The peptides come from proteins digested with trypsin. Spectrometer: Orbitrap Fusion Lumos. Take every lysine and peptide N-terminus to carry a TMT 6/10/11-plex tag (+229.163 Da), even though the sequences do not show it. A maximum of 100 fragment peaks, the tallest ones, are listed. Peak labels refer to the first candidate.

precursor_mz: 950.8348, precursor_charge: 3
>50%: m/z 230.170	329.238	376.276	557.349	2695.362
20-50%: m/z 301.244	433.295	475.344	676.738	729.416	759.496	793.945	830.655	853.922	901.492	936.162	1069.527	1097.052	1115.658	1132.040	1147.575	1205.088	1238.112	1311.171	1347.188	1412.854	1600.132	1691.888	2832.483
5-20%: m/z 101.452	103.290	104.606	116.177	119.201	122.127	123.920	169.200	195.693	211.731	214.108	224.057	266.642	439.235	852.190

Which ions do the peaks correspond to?
376.276 [y1 +K] | 475.344 [y2 +V] | 759.496 [y5 +GNL] | 1115.658 [y9] | 729.416 [y12^2 +GRE] | 793.945 [y13^2 +E] | 1097.052 [y18^2] | 1147.575 [y19^2 +T] | 1205.088 [y20^2 +D] | 329.238 [b1 +V] | 557.349 [b3 +LD] | 1132.040 [b19^2] | 1238.112 [b21^2 +LV] | 301.244 [a1] | 230.170 [intact tag]

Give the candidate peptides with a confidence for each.
VLDTENSFEEGREPSATGNLVK
Estimated probability: 0.99
Other possibilities: none in contention

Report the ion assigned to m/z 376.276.
The signal at m/z 376.276 is annotated y1: the last residue (K), charge 1+.